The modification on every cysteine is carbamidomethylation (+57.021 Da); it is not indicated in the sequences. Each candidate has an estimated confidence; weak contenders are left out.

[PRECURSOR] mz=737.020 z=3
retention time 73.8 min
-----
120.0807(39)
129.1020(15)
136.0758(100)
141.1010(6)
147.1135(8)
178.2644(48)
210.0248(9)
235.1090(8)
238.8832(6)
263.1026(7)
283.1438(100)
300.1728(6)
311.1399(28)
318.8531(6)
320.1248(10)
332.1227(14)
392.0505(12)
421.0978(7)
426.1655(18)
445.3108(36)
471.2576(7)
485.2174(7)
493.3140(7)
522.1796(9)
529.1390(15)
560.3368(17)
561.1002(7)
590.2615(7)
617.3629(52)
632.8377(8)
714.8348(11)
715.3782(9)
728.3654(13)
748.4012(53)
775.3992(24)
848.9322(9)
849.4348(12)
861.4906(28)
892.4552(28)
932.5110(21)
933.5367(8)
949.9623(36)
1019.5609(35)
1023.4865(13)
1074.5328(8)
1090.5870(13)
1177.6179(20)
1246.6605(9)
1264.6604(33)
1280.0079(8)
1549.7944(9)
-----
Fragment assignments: Imm-F 120.08; y(1)-H2O 129.10; Imm-Y 136.08; y(1) 147.11; int. SF 235.11; int. FD 263.10; a(2) 283.14; b(2) 311.14; int. FGD 320.12; b(3) 426.17; y(4) 445.31; y(5) 560.34; y(6) 617.36; y(13)^2 632.84; y(7) 748.40; y(16)^2 775.40; y(17)^2 848.93; y(17)^2 iso1 849.43; y(8) 861.49; y(18)^2 892.46; y(9) 932.51; y(19)^2 949.96; y(10) 1019.56; y(20)^2 1023.49; y(11) 1090.59; y(12) 1177.62; y(13)-H2O 1246.66; y(13) 1264.66; y(16) 1549.79
What it could be:
1. YFDSFGDLSSASAIMGN(+0.98)AKVK	98%
Mods: deamidation on N17
Formula: C98H149N23O33S
Calculated monoisotopic mass: 2208.0409 Da
Explained intensity: 77%
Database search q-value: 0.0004
Order taken from the database: G6-L8, A18-V20

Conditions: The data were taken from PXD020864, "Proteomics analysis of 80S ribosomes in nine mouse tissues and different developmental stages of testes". In terms of species, the sample is from Mus musculus. Proteins were digested with trypsin. For these measurements the instrument was Orbitrap Fusion Lumos and fragmentation was done by HCD.